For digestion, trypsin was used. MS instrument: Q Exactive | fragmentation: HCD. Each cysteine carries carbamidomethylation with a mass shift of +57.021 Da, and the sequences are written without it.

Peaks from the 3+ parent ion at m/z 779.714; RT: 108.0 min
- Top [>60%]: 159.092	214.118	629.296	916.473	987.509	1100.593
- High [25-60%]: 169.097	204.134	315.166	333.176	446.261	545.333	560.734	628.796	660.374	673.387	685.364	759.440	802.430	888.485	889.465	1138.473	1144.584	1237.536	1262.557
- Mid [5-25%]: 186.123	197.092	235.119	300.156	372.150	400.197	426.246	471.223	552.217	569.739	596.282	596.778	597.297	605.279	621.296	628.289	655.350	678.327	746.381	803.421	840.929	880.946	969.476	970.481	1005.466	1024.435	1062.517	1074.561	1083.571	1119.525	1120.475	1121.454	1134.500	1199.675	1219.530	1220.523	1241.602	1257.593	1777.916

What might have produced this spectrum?
VNWCPHDQTVLANEQVIEGK
ID confidence: 0.99
Also possible: nothing close

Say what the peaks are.
159.092: immonium W; 186.123: a2; 197.092: b2-NH3; 204.134: y2; 214.118: b2; 235.119: int. PH; 300.156: int. IEG; 315.166: y3-H2O; 333.176: y3; 372.150: int. NEQ; 400.197: b3; 446.261: y4; 471.223: int. NEQV; 545.333: y5; 560.734: b9-H2O 2+; 569.739: b9 2+; 673.387: y6; 802.430: y7; 840.929: y15 2+; 880.946: y16-NH3 2+; 889.465: y16 2+; 916.473: y8; 969.476: y17 2+; 970.481: y9-NH3; 987.509: y9; 1062.517: y18 2+; 1083.571: y10-NH3; 1100.593: y10; 1119.525: y19 2+; 1121.454: b9-NH3; 1138.473: b9; 1219.530: b10-H2O; 1220.523: b10-NH3; 1237.536: b10; 1777.916: y16

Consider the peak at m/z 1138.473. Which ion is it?
That peak, m/z 1138.473, is b9: the first 9 residues (VNWCPHDQT), charge 1+.

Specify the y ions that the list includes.
y2, y3, y4, y5, y6, y7, y8, y9, y10, y15, y16, y17, y18 and y19.